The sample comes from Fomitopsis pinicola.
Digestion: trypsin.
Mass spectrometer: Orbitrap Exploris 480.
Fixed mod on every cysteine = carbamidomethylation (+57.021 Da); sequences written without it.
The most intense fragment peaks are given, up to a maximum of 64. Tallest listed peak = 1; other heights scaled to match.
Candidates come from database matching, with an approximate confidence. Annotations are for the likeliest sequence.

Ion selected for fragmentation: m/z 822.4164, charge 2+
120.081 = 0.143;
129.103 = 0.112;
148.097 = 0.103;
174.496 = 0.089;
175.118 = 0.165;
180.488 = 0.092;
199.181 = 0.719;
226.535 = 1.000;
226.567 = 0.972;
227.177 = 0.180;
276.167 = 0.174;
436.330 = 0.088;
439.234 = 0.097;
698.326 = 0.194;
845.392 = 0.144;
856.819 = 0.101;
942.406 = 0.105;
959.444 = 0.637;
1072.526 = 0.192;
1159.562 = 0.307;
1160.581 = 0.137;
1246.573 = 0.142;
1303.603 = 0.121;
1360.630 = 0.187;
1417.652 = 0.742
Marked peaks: 175.118 = y1; 276.167 = y2; 439.234 = y3; 698.326 = y5; 845.392 = y6; 959.444 = y7; 1072.526 = y8; 1159.562 = y9; 1246.573 = y10; 1303.603 = y11; 1360.630 = y12; 1417.652 = y13; 227.177 = b2; 942.406 = y7-NH3; 199.181 = a2; 120.081 = Imm-F
Suggested sequence: ILGGGSSINFQMYTR, probability 0.99
Molecular formula: C72H114N20O22S; Monoisotopic mass: 1642.8137 Da; Precursor error: +2.7 ppm; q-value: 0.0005; Residues the ladder does not order: Q11-M12